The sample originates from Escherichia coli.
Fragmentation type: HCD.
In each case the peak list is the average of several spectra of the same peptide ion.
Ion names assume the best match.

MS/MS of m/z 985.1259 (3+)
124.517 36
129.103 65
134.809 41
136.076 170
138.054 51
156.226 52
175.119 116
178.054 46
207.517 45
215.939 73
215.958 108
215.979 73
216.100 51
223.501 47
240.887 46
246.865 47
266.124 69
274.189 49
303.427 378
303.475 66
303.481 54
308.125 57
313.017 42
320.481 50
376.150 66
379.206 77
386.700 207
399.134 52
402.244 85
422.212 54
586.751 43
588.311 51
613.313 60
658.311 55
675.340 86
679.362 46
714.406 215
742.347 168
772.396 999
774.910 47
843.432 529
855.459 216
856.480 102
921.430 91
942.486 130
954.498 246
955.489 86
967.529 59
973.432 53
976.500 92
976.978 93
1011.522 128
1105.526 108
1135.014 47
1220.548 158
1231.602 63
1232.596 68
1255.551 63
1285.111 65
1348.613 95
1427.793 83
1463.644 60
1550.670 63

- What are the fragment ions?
  175.119 y1, 274.189 y2, 402.244 y4, 588.311 y6, 675.340 y7, 772.396 y8, 386.700 y8++, 843.432 y9, 422.212 y9++, 942.486 y10, 1105.526 y11, 1220.548 y12, 1348.613 y14, 1463.644 y15, 1550.670 y16, 266.124 b3, 379.206 b4, 613.313 b6, 742.347 b7, 954.498 b9, 1011.522 b10, 1231.602 b12, 658.311 y7-NH3, 136.076 imm(Y), 955.489 b9 isotope, 1232.596 b12 isotope

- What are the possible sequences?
  1. GAHIYAEIVGYGATSDGADM[Dioxidation]VAPSGEGAVR - secure, 99%

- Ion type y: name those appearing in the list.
  y1, y2, y4, y6, y7, y8, y9, y10, y11, y12, y14, y15 and y16.

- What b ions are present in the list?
  b3, b4, b6, b7, b9, b10 and b12.